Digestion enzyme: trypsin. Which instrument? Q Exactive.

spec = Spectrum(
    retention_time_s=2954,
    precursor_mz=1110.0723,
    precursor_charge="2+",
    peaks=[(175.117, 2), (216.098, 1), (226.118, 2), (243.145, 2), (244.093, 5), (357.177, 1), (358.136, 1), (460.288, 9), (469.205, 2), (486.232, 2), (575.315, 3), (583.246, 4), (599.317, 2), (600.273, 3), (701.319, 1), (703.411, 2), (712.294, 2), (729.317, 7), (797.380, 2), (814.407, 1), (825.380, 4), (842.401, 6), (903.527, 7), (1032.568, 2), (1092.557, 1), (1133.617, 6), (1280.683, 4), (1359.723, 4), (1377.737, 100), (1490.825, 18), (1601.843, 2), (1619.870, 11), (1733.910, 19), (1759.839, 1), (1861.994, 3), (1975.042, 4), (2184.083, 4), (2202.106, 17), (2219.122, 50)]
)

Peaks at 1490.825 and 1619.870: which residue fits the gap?
Gap: 129.045 | Match: glutamate (E) | Residue mass: 129.043

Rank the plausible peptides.
- NENKNELPFTESLKDTIAR | 0.99

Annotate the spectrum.
175.117 (y1), 216.098 (a2), 243.145 (int(NK)), 244.093 (b2), 357.177 (int(NEL)), 358.136 (b3), 460.288 (y4), 469.205 (b4-NH3), 486.232 (b4), 575.315 (y5), 583.246 (b5-NH3), 600.273 (b5), 701.319 (a6), 703.411 (y6), 712.294 (b6-NH3), 729.317 (b6), 814.407 (b14-NH3 2+), 825.380 (b7-NH3), 842.401 (b7), 903.527 (y8), 1032.568 (y9), 1133.617 (y10), 1280.683 (y11), 1359.723 (y12-H2O), 1377.737 (y12), 1490.825 (y13), 1601.843 (y14-H2O), 1619.870 (y14), 1733.910 (y15), 1759.839 (b15), 1861.994 (y16), 2219.122 (p)

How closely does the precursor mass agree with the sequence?
The expected m/z is 1110.0688, making the error +3.2 ppm.

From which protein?
2,3-bisphosphoglycerate-dependent phosphoglycerate mutase (gpmA, A0A0B7GTS8, Treponema phagedenis), residues 139 to 157.